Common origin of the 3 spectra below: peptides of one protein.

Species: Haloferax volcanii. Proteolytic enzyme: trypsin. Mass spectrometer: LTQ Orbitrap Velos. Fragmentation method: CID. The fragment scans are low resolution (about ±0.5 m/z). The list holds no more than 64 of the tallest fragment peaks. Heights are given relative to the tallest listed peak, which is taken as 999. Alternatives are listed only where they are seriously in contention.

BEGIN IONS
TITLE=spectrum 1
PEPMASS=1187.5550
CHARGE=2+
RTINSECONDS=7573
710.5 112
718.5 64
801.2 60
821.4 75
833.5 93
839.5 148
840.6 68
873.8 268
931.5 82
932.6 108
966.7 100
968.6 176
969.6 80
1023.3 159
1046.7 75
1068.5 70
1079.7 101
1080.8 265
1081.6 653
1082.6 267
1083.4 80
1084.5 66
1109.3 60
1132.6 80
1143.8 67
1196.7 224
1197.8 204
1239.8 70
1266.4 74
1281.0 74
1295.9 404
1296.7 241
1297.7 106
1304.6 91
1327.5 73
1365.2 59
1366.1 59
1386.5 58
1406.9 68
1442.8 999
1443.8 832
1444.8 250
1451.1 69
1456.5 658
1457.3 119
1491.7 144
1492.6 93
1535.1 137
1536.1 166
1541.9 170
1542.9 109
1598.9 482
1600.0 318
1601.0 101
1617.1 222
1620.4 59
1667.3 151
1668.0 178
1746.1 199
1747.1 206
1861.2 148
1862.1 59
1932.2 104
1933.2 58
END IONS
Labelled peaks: 710.5 [y5]; 833.5 [b8]; 839.5 [y6]; 840.6 [y6 13C]; 873.8 [y14 2+]; 932.6 [b9]; 966.7 [y16 2+]; 968.6 [y7]; 969.6 [y7 13C]; 1023.3 [y17 2+]; 1079.7 [b10]; 1080.8 [y18 2+]; 1081.6 [y8]; 1082.6 [y8 13C]; 1196.7 [y9]; 1197.8 [y9 13C]; 1295.9 [y10]; 1296.7 [y10 13C]; 1406.9 [b13]; 1442.8 [y11]; 1443.8 [y11 13C]; 1541.9 [y12]; 1542.9 [y12 13C]; 1598.9 [y13]; 1600.0 [y13 13C]; 1746.1 [y14]; 1747.1 [y14 13C]; 1932.2 [y16]; 1933.2 [y16 13C]
Top candidate: VDDIADFGVFVDLEEYEDKR, probability 99%

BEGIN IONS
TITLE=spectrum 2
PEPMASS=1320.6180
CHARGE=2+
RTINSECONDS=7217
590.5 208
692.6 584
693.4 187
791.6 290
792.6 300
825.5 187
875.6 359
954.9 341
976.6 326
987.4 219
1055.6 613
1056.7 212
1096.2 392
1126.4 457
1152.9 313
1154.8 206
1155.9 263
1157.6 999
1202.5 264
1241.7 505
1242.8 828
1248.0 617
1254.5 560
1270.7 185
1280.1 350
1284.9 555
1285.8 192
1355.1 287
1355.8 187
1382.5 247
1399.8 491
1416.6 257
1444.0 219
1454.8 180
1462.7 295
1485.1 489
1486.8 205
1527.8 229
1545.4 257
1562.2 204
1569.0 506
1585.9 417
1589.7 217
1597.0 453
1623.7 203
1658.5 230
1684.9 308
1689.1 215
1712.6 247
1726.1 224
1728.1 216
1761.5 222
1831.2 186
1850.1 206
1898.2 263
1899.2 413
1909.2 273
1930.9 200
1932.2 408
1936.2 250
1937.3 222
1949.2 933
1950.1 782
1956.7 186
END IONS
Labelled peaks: 692.6 [y6]; 693.4 [y6 13C]; 791.6 [y7]; 1055.6 [y9]; 1056.7 [y9 13C]; 1154.8 [y10]; 1157.6 [b12]; 1241.7 [y11]; 1355.1 [y12]; 1399.8 [b14]; 1486.8 [b15]; 1585.9 [b16]; 1597.0 [y14]; 1726.1 [y15]; 1850.1 [b18]; 1898.2 [y17]
Top candidate: AAEGDGEIGDEIELSVTYVGAPEYR, probability 99%

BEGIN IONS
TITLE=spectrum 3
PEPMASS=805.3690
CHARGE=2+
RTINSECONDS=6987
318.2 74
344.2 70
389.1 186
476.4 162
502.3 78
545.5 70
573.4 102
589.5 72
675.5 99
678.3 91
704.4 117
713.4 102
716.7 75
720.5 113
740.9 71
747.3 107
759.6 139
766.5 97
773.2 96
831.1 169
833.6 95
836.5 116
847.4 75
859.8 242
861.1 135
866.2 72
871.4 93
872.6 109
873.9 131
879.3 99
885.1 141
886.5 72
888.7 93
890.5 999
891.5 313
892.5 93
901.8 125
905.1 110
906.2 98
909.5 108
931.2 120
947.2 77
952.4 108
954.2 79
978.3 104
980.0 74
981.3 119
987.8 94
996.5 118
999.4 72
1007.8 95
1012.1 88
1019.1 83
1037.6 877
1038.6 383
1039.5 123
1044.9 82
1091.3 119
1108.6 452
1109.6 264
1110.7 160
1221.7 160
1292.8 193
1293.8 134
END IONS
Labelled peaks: 318.2 [b2]; 476.4 [y4]; 502.3 [b4]; 545.5 [a5]; 573.4 [b5]; 589.5 [y5]; 704.4 [y6]; 720.5 [b6]; 833.6 [y7]; 890.5 [y8]; 891.5 [y8 13C]; 1037.6 [y9]; 1038.6 [y9 13C]; 1108.6 [y10]; 1109.6 [y10 13C]; 1221.7 [y11]; 1292.8 [y12]; 1293.8 [y12 13C]
Top candidate: WMALAFGEDIADDR, probability 99%

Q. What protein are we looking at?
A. Translation initiation factor 2 subunit alpha (eif2a, A0A558G7Y3).

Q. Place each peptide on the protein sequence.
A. VDDIADFGVFVDLEEYEDKR (17-36), WMALAFGEDIADDR (104-117), AAEGDGEIGDEIELSVTYVGAPEYR (198-222).

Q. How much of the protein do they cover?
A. Coverage: 59 of 266 residues, 22%.